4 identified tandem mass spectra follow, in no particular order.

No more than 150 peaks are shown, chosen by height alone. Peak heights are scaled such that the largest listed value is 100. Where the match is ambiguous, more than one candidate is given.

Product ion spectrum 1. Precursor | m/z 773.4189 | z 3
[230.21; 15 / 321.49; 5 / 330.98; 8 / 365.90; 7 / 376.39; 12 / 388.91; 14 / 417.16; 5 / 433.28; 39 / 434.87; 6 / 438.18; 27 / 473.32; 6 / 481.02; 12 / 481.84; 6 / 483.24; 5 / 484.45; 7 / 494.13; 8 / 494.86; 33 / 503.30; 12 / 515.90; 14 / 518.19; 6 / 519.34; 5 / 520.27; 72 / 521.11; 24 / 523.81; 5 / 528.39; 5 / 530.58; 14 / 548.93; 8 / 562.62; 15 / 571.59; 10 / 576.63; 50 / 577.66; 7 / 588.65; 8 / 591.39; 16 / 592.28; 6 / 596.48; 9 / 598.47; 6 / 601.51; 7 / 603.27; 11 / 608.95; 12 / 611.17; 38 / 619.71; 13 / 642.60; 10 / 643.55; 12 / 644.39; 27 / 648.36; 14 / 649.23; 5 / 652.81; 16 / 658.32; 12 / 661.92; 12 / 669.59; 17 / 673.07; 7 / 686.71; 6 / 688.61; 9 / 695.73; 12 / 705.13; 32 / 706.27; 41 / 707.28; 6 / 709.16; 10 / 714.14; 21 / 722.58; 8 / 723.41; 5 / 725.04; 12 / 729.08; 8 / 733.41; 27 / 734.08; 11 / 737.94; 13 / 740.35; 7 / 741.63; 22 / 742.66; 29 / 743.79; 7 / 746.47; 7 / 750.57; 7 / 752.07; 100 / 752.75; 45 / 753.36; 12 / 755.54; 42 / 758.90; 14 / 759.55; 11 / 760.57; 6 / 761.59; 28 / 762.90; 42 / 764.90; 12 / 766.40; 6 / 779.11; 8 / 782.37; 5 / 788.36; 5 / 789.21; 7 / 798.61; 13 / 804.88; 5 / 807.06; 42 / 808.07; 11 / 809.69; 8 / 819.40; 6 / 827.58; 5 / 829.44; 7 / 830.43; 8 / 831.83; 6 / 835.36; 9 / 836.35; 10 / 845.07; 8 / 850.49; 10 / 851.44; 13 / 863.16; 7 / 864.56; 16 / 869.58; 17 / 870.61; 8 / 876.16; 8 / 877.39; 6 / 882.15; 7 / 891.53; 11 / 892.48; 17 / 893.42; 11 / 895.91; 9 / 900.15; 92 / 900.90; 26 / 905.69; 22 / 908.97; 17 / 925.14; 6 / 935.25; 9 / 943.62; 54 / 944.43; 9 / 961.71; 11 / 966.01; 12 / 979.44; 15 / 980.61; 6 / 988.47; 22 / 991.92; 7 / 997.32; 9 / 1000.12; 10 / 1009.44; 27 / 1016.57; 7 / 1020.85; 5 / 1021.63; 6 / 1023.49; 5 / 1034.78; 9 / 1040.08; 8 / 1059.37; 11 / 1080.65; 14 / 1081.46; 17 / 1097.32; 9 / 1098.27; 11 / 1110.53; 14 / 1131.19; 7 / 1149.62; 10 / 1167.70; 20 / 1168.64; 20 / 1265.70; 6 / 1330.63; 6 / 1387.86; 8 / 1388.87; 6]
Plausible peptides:
1. [TMT6plex]-IPAHQVLYSTSGEN[Deamidated]ASGK[TMT6plex], 98%
Formula: C96[13C]8H166N24[15N]2O33 | Precursor mass error: +1.2 ppm | Explained intensity: 32% | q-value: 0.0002 | Order not shown by the fragments: I1-H4
Ions assigned:
mz,ion
900.15,b15^2
520.27,y3
943.62,b16^2
576.63,b8^2
807.06,b13^2
706.27,y5
433.28,y2
494.86,b7^2
742.66,b12^2
521.11,y3 M+1
988.47,b7 or y17^2
892.48,y7
591.39,y4
864.56,b14^2
979.44,y8
1080.65,y9
388.91,b5^2
648.36,b4
619.71,b9^2
376.39,y1
893.42,y7 M+1
835.36,y6
722.58,y12^2
980.61,y8 M+1
707.28,y5 M+1
1330.63,y11
592.28,y4 M+1
649.23,b4 M+1
483.24,a3

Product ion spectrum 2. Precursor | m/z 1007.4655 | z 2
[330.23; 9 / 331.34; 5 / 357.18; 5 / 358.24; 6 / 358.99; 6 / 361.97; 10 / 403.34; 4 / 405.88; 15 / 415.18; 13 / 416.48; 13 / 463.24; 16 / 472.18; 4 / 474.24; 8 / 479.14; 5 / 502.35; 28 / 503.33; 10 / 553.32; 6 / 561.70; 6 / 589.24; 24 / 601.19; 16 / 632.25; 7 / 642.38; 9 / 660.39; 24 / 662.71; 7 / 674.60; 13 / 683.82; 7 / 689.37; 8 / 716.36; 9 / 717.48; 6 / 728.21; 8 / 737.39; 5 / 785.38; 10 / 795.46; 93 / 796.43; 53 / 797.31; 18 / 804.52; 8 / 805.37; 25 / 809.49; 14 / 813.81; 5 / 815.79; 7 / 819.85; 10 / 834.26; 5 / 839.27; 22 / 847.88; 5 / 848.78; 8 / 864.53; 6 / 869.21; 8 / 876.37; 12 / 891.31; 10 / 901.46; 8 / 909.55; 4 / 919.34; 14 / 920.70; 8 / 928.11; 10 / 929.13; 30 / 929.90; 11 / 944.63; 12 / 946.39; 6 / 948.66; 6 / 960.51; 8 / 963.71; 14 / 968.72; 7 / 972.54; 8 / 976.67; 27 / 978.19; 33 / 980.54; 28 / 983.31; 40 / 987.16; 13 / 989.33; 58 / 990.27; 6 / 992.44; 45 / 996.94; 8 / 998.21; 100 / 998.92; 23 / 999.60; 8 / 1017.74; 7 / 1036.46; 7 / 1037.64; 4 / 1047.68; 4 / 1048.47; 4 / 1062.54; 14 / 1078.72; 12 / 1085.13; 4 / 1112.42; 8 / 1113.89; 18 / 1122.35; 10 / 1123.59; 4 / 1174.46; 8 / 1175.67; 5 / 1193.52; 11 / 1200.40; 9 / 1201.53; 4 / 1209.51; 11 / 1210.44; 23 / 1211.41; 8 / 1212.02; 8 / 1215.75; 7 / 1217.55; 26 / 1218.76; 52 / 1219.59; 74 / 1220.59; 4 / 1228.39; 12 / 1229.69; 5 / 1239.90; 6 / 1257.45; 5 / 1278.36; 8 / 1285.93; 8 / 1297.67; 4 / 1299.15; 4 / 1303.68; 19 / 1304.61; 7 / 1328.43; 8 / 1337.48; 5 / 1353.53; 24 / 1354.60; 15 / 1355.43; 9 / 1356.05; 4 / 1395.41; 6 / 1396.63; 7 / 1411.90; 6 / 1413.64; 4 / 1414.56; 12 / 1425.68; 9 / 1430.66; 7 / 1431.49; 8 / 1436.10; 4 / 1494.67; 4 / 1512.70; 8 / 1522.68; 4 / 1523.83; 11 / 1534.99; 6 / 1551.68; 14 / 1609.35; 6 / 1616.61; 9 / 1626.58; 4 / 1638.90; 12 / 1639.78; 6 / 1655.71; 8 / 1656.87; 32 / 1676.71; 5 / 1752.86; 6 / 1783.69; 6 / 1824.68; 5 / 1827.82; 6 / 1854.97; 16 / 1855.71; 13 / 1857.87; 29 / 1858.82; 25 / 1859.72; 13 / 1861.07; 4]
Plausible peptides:
1. [TMT6plex]-QGSSAGSSSSYGQHGSGSR with an M+1 precursor, 99%
Formula: C76[13C]4H126N27[15N]O33 | Explained intensity: 24% | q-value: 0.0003 | Order not shown by the fragments: G6-S7, S10-Y11, G15-R19
Ions assigned:
mz,ion
998.21,precursor-H2O^2
978.19,b9
502.35,b3
1353.53,y14
660.39,b5
589.24,b4
1210.44,b11-H2O
463.24,y5
1354.60,y14 M+1
415.18,b2
1228.39,b11
1209.51,y12
503.33,b3 M+1
891.31,b8
1122.35,y11
785.38,y8
330.23,a1
642.38,b5-H2O
689.37,a6
1211.41,b11-H2O M+1
1655.71,y18
960.51,b9-H2O
728.21,y7
474.24,a3
1396.63,b13-NH3
632.25,a5
358.24,b1
1676.71,b16-H2O
1048.47,b10-NH3
1413.64,b13
1522.68,a14
1494.67,y16-NH3

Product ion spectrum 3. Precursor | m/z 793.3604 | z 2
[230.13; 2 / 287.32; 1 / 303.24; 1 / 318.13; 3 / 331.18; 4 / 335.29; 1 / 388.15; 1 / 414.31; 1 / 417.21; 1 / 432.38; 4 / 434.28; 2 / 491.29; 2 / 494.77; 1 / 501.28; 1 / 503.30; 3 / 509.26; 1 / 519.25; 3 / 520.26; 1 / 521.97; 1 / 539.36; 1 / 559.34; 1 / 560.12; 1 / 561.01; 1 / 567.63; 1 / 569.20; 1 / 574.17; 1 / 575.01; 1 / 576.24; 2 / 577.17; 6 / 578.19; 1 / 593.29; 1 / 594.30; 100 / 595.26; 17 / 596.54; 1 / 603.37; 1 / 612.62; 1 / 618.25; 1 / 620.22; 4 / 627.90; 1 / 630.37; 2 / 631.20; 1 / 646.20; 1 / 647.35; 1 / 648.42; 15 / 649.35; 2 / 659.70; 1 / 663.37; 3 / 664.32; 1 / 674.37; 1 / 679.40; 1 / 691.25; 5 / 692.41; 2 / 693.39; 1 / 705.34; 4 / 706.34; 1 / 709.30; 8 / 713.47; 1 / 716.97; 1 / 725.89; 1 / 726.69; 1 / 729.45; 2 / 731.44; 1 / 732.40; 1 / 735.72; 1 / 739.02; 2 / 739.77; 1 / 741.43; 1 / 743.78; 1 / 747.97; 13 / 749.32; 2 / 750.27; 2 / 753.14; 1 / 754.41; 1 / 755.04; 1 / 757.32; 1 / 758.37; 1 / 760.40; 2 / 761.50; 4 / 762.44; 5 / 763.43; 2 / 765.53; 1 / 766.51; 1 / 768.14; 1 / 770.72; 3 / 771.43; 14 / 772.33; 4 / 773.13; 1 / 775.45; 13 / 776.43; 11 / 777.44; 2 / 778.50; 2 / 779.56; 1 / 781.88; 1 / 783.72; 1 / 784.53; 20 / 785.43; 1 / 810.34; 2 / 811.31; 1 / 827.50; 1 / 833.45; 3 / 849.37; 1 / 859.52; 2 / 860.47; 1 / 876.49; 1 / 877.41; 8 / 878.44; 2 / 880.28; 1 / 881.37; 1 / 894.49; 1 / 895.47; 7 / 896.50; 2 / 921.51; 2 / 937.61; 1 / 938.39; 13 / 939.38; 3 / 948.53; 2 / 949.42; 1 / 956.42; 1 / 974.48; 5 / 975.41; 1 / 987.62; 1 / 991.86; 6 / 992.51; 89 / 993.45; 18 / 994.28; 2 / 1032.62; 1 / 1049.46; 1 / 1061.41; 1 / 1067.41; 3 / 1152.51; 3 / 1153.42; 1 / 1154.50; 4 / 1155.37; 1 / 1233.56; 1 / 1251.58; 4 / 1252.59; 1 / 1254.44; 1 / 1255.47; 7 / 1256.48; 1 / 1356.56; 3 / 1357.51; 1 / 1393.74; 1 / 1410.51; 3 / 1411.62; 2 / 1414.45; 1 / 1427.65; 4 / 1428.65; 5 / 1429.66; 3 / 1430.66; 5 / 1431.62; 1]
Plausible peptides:
1. [TMT6plex]-TTSEGATN[Deamidated]C[Carbamidomethyl]VC[Carbamidomethyl]R, 99%
Formula: C58[13C]4H105N18[15N]O25S2 | Precursor mass error: -0.8 ppm | Explained intensity: 65% | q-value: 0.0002 | Order not shown by the fragments: none
Ions assigned:
mz,ion
594.30,y4
992.51,b8
784.53,precursor-H2O^2
993.45,b8 M+1
595.26,y4 M+1
648.42,b4
938.39,y8
776.43,b6
877.41,b7
709.30,y5
1255.47,y11
577.17,y4-NH3
974.48,b8-H2O
691.25,y5-H2O
1251.58,b10
331.18,b1
705.34,b5
432.38,b2
1154.50,y10
939.38,y8 M+1
318.13,y2-NH3
519.25,b3
1152.51,b9
1067.41,y9
859.52,b7-H2O
1411.62,b11
692.41,y5-H2O M+1
649.35,b4 M+1
777.44,b6 M+1
878.44,b7 M+1
1153.42,b9 M+1
1256.48,y11 M+1
1252.59,b10 M+1
578.19,y4-NH3 M+1
706.34,b5 M+1
1155.37,y10 M+1
520.26,b3 M+1
860.47,b7-H2O M+1

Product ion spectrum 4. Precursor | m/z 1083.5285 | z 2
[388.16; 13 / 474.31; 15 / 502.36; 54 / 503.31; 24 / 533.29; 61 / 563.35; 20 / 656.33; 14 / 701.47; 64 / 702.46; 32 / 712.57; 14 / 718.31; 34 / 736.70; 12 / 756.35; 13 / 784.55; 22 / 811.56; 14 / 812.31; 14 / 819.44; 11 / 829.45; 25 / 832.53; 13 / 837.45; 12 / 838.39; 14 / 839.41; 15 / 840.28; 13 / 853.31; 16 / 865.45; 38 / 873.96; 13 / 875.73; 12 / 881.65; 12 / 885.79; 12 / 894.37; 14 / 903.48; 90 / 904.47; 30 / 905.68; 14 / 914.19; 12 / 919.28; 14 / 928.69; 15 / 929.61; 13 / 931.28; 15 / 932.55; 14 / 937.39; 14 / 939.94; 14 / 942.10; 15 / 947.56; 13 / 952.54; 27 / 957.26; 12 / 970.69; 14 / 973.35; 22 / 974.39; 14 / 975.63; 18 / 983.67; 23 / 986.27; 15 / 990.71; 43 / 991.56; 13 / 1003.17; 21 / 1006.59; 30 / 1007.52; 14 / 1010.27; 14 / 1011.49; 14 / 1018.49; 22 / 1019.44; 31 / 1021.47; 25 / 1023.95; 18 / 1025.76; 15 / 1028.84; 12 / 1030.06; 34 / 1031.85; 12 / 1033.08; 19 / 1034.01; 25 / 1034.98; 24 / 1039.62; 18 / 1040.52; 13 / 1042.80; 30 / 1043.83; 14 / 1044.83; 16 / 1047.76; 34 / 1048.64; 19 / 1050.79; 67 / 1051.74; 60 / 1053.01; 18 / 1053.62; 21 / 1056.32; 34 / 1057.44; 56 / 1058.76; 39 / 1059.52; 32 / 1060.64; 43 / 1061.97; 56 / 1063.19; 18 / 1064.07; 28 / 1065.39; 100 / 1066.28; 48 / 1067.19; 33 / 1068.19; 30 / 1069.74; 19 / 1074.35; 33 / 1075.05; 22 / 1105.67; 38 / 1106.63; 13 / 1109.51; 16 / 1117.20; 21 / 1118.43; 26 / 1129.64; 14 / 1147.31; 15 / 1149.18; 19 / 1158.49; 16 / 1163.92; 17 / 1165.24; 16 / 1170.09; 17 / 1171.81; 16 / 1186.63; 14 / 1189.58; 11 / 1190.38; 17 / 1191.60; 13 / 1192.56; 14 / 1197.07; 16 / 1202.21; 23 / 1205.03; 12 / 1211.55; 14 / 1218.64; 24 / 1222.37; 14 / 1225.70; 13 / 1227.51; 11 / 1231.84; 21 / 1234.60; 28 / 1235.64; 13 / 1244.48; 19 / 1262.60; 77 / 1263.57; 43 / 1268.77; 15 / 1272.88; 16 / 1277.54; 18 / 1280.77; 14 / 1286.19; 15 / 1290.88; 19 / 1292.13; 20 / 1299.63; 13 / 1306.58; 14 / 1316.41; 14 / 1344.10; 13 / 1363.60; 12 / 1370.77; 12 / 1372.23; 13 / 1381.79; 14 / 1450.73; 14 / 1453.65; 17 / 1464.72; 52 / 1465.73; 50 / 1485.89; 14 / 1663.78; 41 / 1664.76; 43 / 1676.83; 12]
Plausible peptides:
1. [TMT6plex]-ASNPGQFESDSDVLWQR with an M+1 precursor, 99%
Formula: C91[13C]4H142N25[15N]O32 | Explained intensity: 26% | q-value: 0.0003 | Order not shown by the fragments: A1-N3, P4-G5, S11-D12, V13-L14, W15-R17
Ions assigned:
mz,ion
903.48,y7
1262.60,b10
701.47,y5
502.36,b3
1464.72,b12
1465.73,b12 M+1
1060.64,b8
1263.57,b10 M+1
1664.76,y14 M+1
1663.78,y14
1105.67,y9
1074.35,precursor-H2O^2
702.46,y5 M+1
904.47,y7 M+1
1234.60,y10
503.31,b3 M+1
784.55,b6
1018.49,y8
474.31,a3
656.33,b5
1129.64,b9-H2O
1381.79,y11
1235.64,y10 M+1
1106.63,y9 M+1
1676.83,b14

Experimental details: Origin (species): Homo sapiens. The study used BioID2 proximity labeling in intact cells to find proteins that selectively interact with the GTP-bound (active) form of Gαi1. Biotinylated proteins from cells expressing BioID2-tagged Gαi1 constructs, including a constitutively active mutant, were compared by TMT 10-plex quantitative proteomics. All conditions are multiplexed in one pooled, fractionated sample. Protein cleavage by trypsin. Recorded with CID fragmentation (instrument: Orbitrap Fusion). The fragment scans are low resolution (about ±0.5 m/z).